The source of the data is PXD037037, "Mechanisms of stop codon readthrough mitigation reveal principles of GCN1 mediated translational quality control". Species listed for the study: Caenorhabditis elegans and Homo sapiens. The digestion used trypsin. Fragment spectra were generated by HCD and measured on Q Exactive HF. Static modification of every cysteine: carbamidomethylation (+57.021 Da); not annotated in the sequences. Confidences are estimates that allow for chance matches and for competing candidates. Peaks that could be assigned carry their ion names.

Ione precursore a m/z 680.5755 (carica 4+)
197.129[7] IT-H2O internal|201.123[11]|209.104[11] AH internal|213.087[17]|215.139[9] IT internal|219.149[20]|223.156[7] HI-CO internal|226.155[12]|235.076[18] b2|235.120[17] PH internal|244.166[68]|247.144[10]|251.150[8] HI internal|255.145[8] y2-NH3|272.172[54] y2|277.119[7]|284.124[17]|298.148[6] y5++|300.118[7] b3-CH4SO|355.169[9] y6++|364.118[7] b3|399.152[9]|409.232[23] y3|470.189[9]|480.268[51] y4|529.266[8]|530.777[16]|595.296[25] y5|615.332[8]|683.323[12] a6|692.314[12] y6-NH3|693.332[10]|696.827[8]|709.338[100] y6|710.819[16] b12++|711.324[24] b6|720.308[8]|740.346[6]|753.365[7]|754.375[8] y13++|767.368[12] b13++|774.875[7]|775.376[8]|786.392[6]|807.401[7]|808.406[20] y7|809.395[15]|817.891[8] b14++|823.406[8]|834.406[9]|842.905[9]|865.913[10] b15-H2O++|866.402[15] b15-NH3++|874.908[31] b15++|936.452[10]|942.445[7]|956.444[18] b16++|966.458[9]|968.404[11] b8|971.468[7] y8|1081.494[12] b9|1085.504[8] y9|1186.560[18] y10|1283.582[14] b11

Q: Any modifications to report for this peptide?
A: Yes. The peptide carries the following: oxidation on M2.

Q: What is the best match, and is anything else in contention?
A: SM[+15.9949]EPHIEQIMAHITNYVNDAHPR
Confidence in the match: firm, 99%